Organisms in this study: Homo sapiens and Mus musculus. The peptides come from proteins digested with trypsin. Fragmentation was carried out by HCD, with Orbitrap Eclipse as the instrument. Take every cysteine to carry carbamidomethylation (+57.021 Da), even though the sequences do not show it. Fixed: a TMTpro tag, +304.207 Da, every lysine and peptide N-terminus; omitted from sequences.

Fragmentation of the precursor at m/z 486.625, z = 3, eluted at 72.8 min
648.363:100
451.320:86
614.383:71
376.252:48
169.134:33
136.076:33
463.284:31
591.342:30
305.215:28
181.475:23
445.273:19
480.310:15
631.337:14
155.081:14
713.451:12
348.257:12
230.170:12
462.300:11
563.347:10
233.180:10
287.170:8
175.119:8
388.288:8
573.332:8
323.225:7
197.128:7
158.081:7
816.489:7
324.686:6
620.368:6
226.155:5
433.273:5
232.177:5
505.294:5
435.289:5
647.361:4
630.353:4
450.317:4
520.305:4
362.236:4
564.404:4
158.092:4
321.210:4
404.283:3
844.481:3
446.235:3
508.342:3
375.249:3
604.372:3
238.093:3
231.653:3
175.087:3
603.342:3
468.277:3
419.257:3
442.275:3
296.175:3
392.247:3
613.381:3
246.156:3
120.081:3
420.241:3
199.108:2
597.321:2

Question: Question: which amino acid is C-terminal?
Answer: Lysine, i.e. K.

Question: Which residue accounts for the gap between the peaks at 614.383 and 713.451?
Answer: Gap of 99.068 observed, consistent with residue mass 99.068 for valine (V).

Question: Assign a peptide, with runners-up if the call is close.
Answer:
1) ASQGPVYK: 99%

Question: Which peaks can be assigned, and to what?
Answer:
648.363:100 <b4>
451.320:86 <y1>
614.383:71 <y2>
376.252:48 <b1>
169.134:33 <internal-PV-CO>
136.076:33 <immonium Y>
463.284:31 <b2>
591.342:30 <b3>
305.215:28 <cleaved tag>
181.475:23 <none>
445.273:19 <b2-H2O>
480.310:15 <none>
631.337:14 <b4-NH3>
155.081:14 <internal-GP>
713.451:12 <y3>
348.257:12 <a1>
230.170:12 <none>
462.300:11 <none>
563.347:10 <a3>
233.180:10 <none>
287.170:8 <none>
175.119:8 <none>
388.288:8 <none>
573.332:8 <b3-H2O>
323.225:7 <none>
197.128:7 <internal-PV>
158.081:7 <none>
816.489:7 <a6>
324.686:6 <none>
620.368:6 <a4>
226.155:5 <none>
433.273:5 <none>
232.177:5 <none>
505.294:5 <none>
435.289:5 <a2>
647.361:4 <none>
630.353:4 <b4-H2O>
450.317:4 <none>
520.305:4 <none>
362.236:4 <none>
564.404:4 <none>
158.092:4 <none>
321.210:4 <none>
404.283:3 <none>
844.481:3 <b6>
446.235:3 <none>
508.342:3 <none>
375.249:3 <none>
604.372:3 <none>
238.093:3 <none>
231.653:3 <none>
175.087:3 <none>
603.342:3 <none>
468.277:3 <none>
419.257:3 <none>
442.275:3 <none>
296.175:3 <none>
392.247:3 <none>
613.381:3 <none>
246.156:3 <none>
120.081:3 <none>
420.241:3 <none>
199.108:2 <none>
597.321:2 <none>

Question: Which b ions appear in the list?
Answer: b1, b2, b3, b4 and b6.

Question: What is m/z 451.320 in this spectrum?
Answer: m/z 451.320 is identified as y1, representing the last residue (K), charge 1+.